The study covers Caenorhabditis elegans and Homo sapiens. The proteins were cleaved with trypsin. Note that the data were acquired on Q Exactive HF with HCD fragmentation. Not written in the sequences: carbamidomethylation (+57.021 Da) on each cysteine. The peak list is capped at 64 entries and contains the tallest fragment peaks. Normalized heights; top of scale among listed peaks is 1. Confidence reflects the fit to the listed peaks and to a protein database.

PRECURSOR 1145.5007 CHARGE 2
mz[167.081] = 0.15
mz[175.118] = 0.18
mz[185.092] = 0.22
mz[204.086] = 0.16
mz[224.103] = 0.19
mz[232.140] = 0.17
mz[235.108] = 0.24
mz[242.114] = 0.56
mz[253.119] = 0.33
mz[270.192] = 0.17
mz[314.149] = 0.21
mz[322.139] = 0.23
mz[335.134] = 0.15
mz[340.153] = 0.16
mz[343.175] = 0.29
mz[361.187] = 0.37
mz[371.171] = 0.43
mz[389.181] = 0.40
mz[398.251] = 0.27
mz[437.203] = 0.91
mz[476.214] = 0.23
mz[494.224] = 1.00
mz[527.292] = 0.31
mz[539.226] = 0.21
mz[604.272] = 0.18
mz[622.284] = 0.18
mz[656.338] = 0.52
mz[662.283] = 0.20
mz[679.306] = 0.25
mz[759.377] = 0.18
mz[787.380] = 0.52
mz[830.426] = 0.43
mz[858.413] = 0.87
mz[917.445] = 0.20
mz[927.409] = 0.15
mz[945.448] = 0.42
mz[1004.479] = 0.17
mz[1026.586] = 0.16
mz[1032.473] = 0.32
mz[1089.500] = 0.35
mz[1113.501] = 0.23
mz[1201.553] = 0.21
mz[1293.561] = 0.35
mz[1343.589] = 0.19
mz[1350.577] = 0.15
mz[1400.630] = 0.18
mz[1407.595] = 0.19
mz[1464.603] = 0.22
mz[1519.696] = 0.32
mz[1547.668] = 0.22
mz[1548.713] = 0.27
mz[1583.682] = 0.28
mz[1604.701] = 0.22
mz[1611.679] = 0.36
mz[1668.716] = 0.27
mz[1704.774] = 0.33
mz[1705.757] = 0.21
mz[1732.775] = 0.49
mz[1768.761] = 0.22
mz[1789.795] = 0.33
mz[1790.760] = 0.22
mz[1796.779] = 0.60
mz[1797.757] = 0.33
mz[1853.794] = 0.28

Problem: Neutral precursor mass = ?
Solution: First m/z − 1.00728, then × 2: 2288.987 Da.

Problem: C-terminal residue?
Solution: Serine, i.e. S.

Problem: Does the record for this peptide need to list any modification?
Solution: Yes. To be listed: oxidation on M12.

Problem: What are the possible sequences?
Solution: RLQEEMASSGGM[Oxidation]GGGFGQGPSFS (0.99)

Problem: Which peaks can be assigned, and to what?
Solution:
  167.08 internal PS-H2O
  185.09 internal PS
  224.10 internal GPS-H2O
  235.11 y2-H2O
  242.11 internal GPS
  253.12 y2
  270.19 b2
  322.14 y3-H2O
  340.15 y3
  389.18 internal GPSF
  398.25 b3
  437.20 y4
  476.21 y5-H2O
  494.22 y5
  527.29 b4
  604.27 y6-H2O
  622.28 y6
  656.34 b5
  662.28 y7-NH3
  679.31 y7
  759.38 a6
  787.38 b6
  858.41 b7
  917.45 a8
  927.41 b19++
  945.45 b8
  1004.48 a9
  1032.47 b9
  1089.50 b10
  1113.50 prec-CH4SO++
  1293.56 b12
  1350.58 b13
  1400.63 b15-CH4SO
  1407.60 b14
  1464.60 b15
  1611.68 b16
  1668.72 b17
  1732.78 b18-CH4SO
  1789.80 b19-CH4SO
  1796.78 b18
  1853.79 b19

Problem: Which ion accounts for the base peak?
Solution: At m/z 494.224 the ion is y5, which denotes the last 5 residues (GPSFS), charge 1+.

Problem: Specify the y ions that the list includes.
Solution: y2, y3, y4, y5, y6 and y7.

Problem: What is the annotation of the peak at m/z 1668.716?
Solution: It is b17 at m/z 1668.716: the first 17 residues (RLQEEMASSGGMGGGFG), charge 1+.